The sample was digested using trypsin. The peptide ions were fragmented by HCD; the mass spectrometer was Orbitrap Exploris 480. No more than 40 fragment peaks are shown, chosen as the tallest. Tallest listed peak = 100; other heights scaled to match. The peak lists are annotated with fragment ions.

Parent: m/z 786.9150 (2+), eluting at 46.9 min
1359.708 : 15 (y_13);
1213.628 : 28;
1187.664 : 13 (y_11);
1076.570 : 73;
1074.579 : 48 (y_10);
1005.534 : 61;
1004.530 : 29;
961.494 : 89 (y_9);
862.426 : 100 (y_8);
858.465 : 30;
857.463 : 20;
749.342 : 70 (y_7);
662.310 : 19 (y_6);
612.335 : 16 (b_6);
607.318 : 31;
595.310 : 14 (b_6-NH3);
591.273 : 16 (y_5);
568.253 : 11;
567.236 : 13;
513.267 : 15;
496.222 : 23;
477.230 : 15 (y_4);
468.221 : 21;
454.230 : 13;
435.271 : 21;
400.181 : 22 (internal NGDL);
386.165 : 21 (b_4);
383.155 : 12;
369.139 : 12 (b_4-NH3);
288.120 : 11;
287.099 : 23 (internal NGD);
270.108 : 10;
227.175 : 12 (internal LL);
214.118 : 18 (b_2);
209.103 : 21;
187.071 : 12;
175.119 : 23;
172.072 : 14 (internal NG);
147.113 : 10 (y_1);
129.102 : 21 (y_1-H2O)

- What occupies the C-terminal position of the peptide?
  K (lysine).

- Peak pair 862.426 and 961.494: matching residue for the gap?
  gap=99.068; residue=valine (V); residue mass=99.068

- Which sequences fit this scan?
  1. VNGDLLVISANSQDK (0.99)

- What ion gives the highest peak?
  m/z 862.426 is assigned as y_8, that is, the last 8 residues (ISANSQDK), charge 1+.

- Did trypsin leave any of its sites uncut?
  No missed sites.

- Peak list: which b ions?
  b2, b4 and b6.